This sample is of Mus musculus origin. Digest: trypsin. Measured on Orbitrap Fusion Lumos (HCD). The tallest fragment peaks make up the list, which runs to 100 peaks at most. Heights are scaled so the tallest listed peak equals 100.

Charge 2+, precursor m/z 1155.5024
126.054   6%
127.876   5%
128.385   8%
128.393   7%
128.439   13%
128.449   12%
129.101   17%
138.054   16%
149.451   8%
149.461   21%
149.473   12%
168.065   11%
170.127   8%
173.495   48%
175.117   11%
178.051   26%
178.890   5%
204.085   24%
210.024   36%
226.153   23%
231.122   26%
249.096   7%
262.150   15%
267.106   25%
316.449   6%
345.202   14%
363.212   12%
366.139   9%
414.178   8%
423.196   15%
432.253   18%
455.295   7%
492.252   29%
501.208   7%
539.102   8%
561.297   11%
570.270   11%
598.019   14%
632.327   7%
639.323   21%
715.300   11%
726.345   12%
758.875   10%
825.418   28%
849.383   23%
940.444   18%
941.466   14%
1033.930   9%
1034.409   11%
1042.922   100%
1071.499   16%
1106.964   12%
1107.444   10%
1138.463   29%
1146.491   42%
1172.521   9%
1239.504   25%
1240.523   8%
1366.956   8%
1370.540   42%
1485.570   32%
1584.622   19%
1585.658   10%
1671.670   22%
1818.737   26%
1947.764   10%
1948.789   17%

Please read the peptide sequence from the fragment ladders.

Neutral precursor mass: 2308.990 Da, from m/z 1155.5024 at charge 2+.

y series read C-terminus first; origin at water plus a proton (19.018):
y1 175.117: +156.099 = R
y2 262.150: +87.033 = S
y4 432.253: +170.103 = possibly A + V, or G + L/I (order not shown)
y5 561.297: +129.044 = E
y6 632.327: +71.030 = A
y8 849.383: +217.056 = possibly C(+57.02) + G (order not shown)
y10 1138.463: +289.080 = possibly C(+57.02) + E (order not shown)
y11 1239.504: +101.041 = T
y12 1370.540: +131.036 = M
y13 1485.570: +115.030 = D
y14 1584.622: +99.052 = V
y15 1671.670: +87.048 = S
y16 1818.737: +147.067 = F
y17 1947.764: +129.027 = E
Last y ion to whole peptide (MH+): 362.23 = a stretch that the mass alone does not identify

b ladder as read from the N-terminus, with a proton (1.007) as the base:
b2 226.153: +225.146 = possibly K + P (order not shown)
b3 363.212: +137.059 = H
b4 492.252: +129.040 = E
b5 639.323: +147.071 = F
b6 726.345: +87.022 = S
b7 825.418: +99.073 = V
b8 940.444: +115.026 = D
b9 1071.499: +131.055 = M

Sequence with mass gaps: [gap 225.146]HEFSVDMT[gap 289.080][gap 217.056]AE[gap 170.103]SR.

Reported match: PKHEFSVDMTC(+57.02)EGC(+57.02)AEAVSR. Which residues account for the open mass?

Gap 225.146 -> PK (225.148)
Gap 289.080 -> C(+57.02)E (289.073)
Gap 217.056 -> GC(+57.02) (217.052)
Gap 170.103 -> AV (170.106)
Its calculated mass is 2308.987 Da, and the precursor gives 2308.990.

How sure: secure
Peak labels:
* 175.117 = y1 +R
* 262.150 = y2 +S
* 432.253 = y4 +AV
* 561.297 = y5 +E
* 632.327 = y6 +A
* 849.383 = y8 +GC(+57.02)
* 1138.463 = y10 +C(+57.02)E
* 1239.504 = y11 +T
* 1370.540 = y12 +M
* 1485.570 = y13 +D
* 1584.622 = y14 +V
* 1671.670 = y15 +S
* 1818.737 = y16 +F
* 1947.764 = y17 +E
* 1042.922 = y18++ +H
* 1106.964 = y19++ +K
* 226.153 = b2 +PK
* 363.212 = b3 +H
* 492.252 = b4 +E
* 639.323 = b5 +F
* 726.345 = b6 +S
* 825.418 = b7 +V
* 940.444 = b8 +D
* 1071.499 = b9 +M
* 1172.521 = b10 +T
* 1033.930 = y18-H2O++
* 1034.409 = y18-NH3++
* 345.202 = b3-H2O
* 1146.491 = precursor-H2O++
* 249.096 = int HE-H2O
* 267.106 = int HE
* 501.208 = int HEFS